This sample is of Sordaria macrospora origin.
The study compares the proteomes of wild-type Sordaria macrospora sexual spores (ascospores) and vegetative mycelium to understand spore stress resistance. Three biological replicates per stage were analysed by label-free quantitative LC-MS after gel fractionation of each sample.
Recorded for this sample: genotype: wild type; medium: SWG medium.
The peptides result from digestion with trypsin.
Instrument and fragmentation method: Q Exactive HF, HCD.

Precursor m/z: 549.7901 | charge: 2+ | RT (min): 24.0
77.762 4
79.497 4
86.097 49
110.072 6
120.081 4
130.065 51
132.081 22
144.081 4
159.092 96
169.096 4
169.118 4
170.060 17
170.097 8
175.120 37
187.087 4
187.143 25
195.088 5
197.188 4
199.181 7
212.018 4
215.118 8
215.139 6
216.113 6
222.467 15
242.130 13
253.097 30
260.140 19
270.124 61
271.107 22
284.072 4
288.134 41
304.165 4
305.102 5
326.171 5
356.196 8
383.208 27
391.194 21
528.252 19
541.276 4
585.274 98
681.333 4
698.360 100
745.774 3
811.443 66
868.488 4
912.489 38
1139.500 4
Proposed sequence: WTILGHSER
Estimated confidence: high, 99%
Could also be: none close
Molecular formula: C49H75N15O14
Intensity explained: 73%
Source protein: Triosephosphate isomerase (SMACR_02004, A0A8S8ZJU5)
Residues: 90-98
Protein's organism: Sordaria macrospora
Neutral mass: 1097.566 Da
Residues the ladder does not order: none
Labelled peaks:
- immonium L/I, 86.097
- immonium H, 110.072
- immonium W, 159.092
- y1, 175.120
- internal-TI-CO, 187.143
- internal-GH, 195.088
- internal-TI, 215.139
- a2, 260.140
- b2-H2O, 270.124
- b2, 288.134
- y2, 304.165
- b3-H2O, 383.208
- y3, 391.194
- y4, 528.252
- p-NH3 2+, 541.276
- y5, 585.274
- y6-NH3, 681.333
- y6, 698.360
- y7, 811.443
- y8, 912.489